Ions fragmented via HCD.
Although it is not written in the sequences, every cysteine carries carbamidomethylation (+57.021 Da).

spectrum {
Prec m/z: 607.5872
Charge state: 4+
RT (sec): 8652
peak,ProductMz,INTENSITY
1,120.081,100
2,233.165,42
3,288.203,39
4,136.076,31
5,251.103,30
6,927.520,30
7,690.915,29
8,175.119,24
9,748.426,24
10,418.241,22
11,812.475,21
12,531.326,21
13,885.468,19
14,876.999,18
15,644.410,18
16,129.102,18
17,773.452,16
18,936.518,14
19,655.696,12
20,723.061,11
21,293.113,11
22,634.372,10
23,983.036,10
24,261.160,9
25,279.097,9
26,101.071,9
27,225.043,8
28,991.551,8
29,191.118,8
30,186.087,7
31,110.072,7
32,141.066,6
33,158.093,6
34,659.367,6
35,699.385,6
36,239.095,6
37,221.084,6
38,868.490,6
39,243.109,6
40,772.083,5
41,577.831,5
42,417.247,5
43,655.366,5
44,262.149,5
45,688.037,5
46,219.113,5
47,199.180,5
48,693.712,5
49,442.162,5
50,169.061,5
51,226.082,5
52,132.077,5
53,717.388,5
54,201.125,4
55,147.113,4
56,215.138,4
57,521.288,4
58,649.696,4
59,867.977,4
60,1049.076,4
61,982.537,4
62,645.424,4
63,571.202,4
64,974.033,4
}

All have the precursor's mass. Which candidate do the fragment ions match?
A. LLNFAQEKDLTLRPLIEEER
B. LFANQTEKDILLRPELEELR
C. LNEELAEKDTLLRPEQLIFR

The answer is LFANQTEKDILLRPELEELR, option B. Matched fragment ions of the b and y series: 6 for A, 18 for B and 2 for C.

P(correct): 99%
Peak labels: F immonium 120.081, a2 233.165, y2 288.203, y15++ 927.520, y11++ 690.915, y1 175.119, y12++ 748.426, y13++ 812.475, y7 885.468, y14++ 876.999, y18+++ 723.061, y10++ 634.372, y16-NH3++ 983.036, b2 261.160, Q immonium 101.071, y16++ 991.551, int FA-CO 191.118, int AN 186.087, y1-NH3 158.093, y5 659.367, y17+++ 699.385, y14-NH3++ 868.490, int NQ 243.109, y19+++ 772.083, y9++ 577.831, y3 417.247, int FA 219.113, y8++ 521.288, y16-H2O++ 982.537